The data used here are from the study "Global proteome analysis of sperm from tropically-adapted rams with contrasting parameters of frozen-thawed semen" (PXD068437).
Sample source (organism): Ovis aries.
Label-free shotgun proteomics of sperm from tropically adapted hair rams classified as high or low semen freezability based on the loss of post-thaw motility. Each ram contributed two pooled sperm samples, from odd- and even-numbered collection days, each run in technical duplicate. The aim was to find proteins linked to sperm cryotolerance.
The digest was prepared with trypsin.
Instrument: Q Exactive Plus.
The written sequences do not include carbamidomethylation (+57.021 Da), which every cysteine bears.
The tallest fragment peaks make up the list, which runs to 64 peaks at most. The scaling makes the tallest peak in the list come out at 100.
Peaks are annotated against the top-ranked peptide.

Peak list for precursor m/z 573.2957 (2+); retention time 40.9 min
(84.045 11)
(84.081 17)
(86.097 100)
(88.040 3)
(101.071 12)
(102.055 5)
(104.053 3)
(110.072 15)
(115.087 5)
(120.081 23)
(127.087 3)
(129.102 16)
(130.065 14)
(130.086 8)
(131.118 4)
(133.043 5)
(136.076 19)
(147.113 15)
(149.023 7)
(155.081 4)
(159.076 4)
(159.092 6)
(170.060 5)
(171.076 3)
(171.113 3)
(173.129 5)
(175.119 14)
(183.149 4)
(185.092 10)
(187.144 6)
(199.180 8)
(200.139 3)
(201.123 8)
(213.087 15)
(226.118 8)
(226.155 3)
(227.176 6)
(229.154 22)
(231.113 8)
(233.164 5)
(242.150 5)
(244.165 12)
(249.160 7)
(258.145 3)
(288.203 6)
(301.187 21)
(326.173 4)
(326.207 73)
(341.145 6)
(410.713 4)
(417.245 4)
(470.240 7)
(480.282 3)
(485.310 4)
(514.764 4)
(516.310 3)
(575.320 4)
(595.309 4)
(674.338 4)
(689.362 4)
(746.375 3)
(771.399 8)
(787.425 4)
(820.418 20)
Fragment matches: {"84.045": "immonium Q-17", "84.081": "immonium K-17", "86.097": "immonium L/I", "88.040": "a1", "101.071": "immonium Q", "120.081": "immonium F", "129.102": "y1-18", "130.086": "y1-17", "147.113": "y1", "185.092": "a2", "213.087": "b2", "229.154": "y2-17", "326.173": "b3", "341.145": "int. PQD", "410.713": "y7^2+", "480.282": "y4", "595.309": "y5", "820.418": "y7"}
Putative peptide: DPLPQDFSVK
P(correct): 99%
Next best: none in contention
Molecular formula: C52H80N12O17; Theoretical neutral mass: 1144.5764 Da; Precursor neutral mass: 1144.577 Da; Order not fixed by the main ion series: D1-P2, P4-Q5, F7-V9